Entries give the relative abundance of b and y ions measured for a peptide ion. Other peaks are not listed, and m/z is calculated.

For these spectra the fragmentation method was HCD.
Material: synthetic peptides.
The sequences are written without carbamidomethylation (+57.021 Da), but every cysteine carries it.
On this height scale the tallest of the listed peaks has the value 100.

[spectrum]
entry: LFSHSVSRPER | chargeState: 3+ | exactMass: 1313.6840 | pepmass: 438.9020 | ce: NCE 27
mass	Height %	assignment
175.119	4	y1
261.160	6	b2
401.214	16	y3
415.728	11	y7^2
484.257	14	y8^2
485.251	3	b4
527.773	100	y9^2
601.307	50	y10^2

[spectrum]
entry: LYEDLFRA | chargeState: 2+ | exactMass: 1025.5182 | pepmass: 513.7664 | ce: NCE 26
mass	Height %	assignment
246.156	3	y2
277.155	21	b2
393.224	7	y3
406.197	3	b3
457.224	4	y7^2
469.243	1	b7^2
506.309	10	y4
521.224	2	b4
621.336	25	y5
750.378	100	y6
913.441	31	y7

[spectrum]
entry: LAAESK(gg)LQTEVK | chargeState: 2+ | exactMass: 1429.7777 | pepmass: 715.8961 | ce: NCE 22
mass	Height %	assignment
147.113	23	y1
185.128	17	b2
246.181	12	y2
256.166	16	b3
375.224	9	y3
385.208	12	b4
476.271	22	y4
588.317	12	y9^2
604.330	17	y5
623.836	100	y10^2
659.354	44	y11^2
714.378	11	b6
717.414	27	y6
827.462	23	b7
955.521	18	b8
959.552	14	y7
1046.584	41	y8
1056.568	7	b9
1175.627	21	y9
1185.611	13	b10
1246.664	12	y10
1284.679	18	b11

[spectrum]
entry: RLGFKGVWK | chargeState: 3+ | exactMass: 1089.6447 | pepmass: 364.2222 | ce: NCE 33
mass	Height %	assignment
147.113	59	y1
270.192	13	b2
309.192	4	y5^2
327.214	98	b3
330.203	19	b6^2
333.192	100	y2
379.737	9	b7^2
432.261	8	y3
474.282	75	b4
489.282	69	y4
602.377	24	b5
617.377	11	y5
659.399	23	b6
758.467	9	b7

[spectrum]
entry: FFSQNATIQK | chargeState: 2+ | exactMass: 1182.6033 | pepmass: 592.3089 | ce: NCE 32
mass	Height %	assignment
147.113	13	y1
275.171	16	y2
295.144	23	b2
388.255	14	y3
489.303	16	y4
560.340	14	y5
674.383	30	y6
802.442	11	y7
889.474	100	y8
1036.542	13	y9
1037.505	3	b9

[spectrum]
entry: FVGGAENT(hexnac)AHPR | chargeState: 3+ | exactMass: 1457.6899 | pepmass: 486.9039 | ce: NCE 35
mass	Height %	assignment
175.119	16	y1
247.144	38	b2
272.172	100	y2
304.166	4	b3
409.231	33	y3
480.268	35	y4
561.267	1	b6

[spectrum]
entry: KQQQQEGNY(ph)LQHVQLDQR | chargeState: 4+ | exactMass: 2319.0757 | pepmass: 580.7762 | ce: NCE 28
mass	Height %	assignment
175.119	9	y1
257.143	3	b4^2
257.161	4	b2
303.178	79	y2
321.172	9	b5^2
385.219	19	b3
385.693	8	b6^2
418.204	13	y3
448.241	24	y7^2
498.568	10	y11^3
512.270	20	y8^2
513.278	28	b4
517.575	21	y12^3
531.289	20	y4
568.812	23	y9^2
592.740	9	b9^2
597.272	3	b14^3
641.337	21	b5
659.347	29	y5
690.327	48	y10^2
747.348	29	y11^2
758.416	22	y6
770.379	10	b6
775.859	100	y12^2
781.841	7	b12^2
827.401	3	b7
831.375	29	b13^2
840.380	12	y13^2
895.474	18	y7
1023.533	3	y8

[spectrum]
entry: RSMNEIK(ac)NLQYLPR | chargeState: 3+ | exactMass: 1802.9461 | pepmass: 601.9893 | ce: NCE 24
mass	Height %	assignment
175.119	6	y1
272.172	61	y2
309.637	5	b5^2
385.256	27	y3
395.235	6	y6^2
451.232	31	b7^2
489.224	4	b4
508.253	27	b8^2
548.319	90	y4
564.795	79	b9^2
618.266	42	b5
628.824	19	b10^2
676.378	100	y5
710.356	27	b11^2
731.350	65	b6
789.462	28	y6
903.505	58	y7
1015.499	47	b8
1073.610	20	y8
1128.583	7	b9

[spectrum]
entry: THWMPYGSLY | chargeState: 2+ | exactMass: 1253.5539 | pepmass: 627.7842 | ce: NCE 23
mass	Height %	assignment
182.081	70	y1
239.114	8	b2
295.165	40	y2
382.197	4	y3
408.679	3	b6^2
425.193	16	b3
437.189	5	b7^2
439.219	6	y4
480.705	40	b8^2
537.247	15	b9^2
556.234	44	b4
602.282	2	y5
653.286	4	b5
699.335	40	y6
816.350	16	b6
830.375	2	y7
873.371	16	b7
960.403	100	b8
1016.455	2	y8
1073.487	65	b9

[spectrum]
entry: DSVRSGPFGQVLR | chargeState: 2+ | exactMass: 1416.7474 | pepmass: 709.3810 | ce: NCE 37
mass	Height %	assignment
175.119	66	y1
203.066	10	b2
288.203	11	y2
387.271	7	y3
423.709	4	b8^2
458.236	11	b4
572.352	9	y5
602.289	6	b6
651.867	100	y12^2
816.473	14	y7
846.410	11	b8
873.494	30	y8
903.432	12	b9
960.526	51	y9
1031.490	18	b10
1130.559	11	b11
1243.643	9	b12